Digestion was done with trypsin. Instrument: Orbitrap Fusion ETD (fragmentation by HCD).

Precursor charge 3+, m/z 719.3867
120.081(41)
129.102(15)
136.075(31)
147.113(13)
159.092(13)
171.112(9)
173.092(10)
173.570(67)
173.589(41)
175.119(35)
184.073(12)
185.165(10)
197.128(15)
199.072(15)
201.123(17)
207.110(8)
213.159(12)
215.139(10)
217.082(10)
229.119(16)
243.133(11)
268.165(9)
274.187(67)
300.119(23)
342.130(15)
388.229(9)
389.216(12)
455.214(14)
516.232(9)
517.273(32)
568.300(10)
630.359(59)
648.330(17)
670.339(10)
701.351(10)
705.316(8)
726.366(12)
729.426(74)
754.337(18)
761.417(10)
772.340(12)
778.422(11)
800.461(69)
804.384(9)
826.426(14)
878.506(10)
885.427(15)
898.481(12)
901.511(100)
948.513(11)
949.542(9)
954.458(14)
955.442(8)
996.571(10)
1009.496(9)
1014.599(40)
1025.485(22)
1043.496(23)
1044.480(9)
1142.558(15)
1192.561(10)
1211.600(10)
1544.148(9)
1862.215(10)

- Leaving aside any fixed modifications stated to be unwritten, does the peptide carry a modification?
  Yes, deamidation on N1.

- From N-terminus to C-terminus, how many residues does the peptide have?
  Peptide length = 20 residues.

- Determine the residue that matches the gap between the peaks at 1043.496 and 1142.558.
  Between the peaks lies a gap of 99.062, matching valine (V), for which the residue mass is 99.068.

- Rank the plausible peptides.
    N[Deamidated]TTPDELLSAVLTAVLQDVR (98%)

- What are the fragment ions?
  internal AV (171.11), internal TA (173.09), y1+ (175.12), internal VL-CO (185.17), internal LT-H2O (197.13), b2-H2O+ (199.07), internal LS (201.12), internal VL (213.16), internal LT (215.14), b2+ (217.08), internal EL (243.13), y2+ (274.19), b3-H2O+ (300.12), internal PDE (342.13), y3+ (389.22), internal PDEL (455.21), y4+ (517.27), internal PDELL (568.30), y5+ (630.36), y6+ (729.43), b7-H2O+ (754.34), b7+ (772.34), y7+ (800.46), b8+ (885.43), y8+ (901.51), y9-H2O+ (996.57), y9+ (1014.60), b10-H2O+ (1025.49), b10+ (1043.50), b11+ (1142.56)

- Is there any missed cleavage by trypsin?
  Missed sites: 0.

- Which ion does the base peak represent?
  m/z 901.511: y8+, the last 8 residues (TAVLQDVR), charge 1+.